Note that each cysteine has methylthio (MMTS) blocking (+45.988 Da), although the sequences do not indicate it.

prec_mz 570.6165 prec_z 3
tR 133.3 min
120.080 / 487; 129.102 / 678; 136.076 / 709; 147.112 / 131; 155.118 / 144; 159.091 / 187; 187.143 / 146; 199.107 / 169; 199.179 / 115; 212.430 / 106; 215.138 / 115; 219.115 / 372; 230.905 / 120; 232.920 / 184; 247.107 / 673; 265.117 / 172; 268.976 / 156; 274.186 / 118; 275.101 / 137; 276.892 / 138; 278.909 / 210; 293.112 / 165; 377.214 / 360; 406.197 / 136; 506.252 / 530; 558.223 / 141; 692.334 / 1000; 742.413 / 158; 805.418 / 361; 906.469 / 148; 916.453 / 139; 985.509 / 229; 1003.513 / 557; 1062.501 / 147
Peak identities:
  377.214 y3 +TTR
  506.252 y4 +E
  692.334 y5 +W
  805.418 y6 +L
  906.469 y7 +T
  1003.513 y8 +P
  293.112 b2 +EY
  985.509 y8-H2O
  275.101 b2-H2O
  265.117 a2
  187.143 internal TI-CO
  199.107 internal PT
  215.138 internal TI
  136.076 Imm-Y
  159.091 Imm-W
Assignment: EYEATIPTLWETTR
Assignment confidence: 0.99
PTMs: none | Formula: C77H116N18O26 | Theoretical neutral mass: 1708.8308 Da | Precursor error: -1.8 ppm | Share of listed intensity explained: 53% | Bond coverage: 7 of 13 | From protein: Alpha-1,2 mannosyltransferase KTR1 (KTR1, P27810) | Taxon: Saccharomyces cerevisiae | Neutral mass: 1708.828 Da

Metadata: Sample species: Saccharomyces cerevisiae. Proteolysis was carried out with trypsin. Spectra from Q Exactive.